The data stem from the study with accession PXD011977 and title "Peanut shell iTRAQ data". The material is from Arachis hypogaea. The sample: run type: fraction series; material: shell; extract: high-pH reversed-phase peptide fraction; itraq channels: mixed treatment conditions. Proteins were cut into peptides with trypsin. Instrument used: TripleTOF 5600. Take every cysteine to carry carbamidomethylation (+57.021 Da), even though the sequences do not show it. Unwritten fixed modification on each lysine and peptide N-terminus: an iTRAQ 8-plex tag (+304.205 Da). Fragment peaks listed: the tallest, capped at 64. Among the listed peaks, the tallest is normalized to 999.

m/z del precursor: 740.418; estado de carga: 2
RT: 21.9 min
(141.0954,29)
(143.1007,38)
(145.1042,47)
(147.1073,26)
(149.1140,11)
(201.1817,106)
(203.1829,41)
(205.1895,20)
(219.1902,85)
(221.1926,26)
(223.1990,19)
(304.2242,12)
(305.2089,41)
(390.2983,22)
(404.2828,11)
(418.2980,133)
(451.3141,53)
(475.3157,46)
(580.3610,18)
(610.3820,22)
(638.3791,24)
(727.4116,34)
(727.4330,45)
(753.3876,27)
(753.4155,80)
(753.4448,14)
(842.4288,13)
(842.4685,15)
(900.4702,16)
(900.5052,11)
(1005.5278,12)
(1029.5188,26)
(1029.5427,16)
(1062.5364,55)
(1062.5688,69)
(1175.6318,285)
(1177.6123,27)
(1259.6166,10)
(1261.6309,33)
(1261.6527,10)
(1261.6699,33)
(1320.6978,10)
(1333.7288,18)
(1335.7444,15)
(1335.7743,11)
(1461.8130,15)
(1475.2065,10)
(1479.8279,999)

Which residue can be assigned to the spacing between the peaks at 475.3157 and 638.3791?
Peak-to-peak difference 163.0634; matches tyrosine (Y), residue mass 163.0633.

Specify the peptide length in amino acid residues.
The peptide has 7 residues.

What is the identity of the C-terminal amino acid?
K, lysine.

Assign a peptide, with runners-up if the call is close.
  LGYDFEK (99%)

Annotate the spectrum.
a1 (390.2983), b1 (418.2980), y1 (451.3141), b2 (475.3157), y2 (580.3610), a3 (610.3820), b3 (638.3791), y3 (727.4330), b4 (753.4155), y4 (842.4685), b5 (900.4702), y5 (1005.5278), b6 (1029.5188), y6 (1062.5364), parent (1479.8279)

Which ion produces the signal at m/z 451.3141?
That peak, m/z 451.3141, is y1: the last residue (K), charge 1+.

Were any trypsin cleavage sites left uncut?
Zero missed sites.

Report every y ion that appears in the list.
y1, y2, y3, y4, y5 and y6.

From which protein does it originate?
Tyrosinase copper-binding domain-containing protein (Ahy_A03g011634, A0A445DRA1), residues 402 to 408 (not unique: other genes encoding it, 1).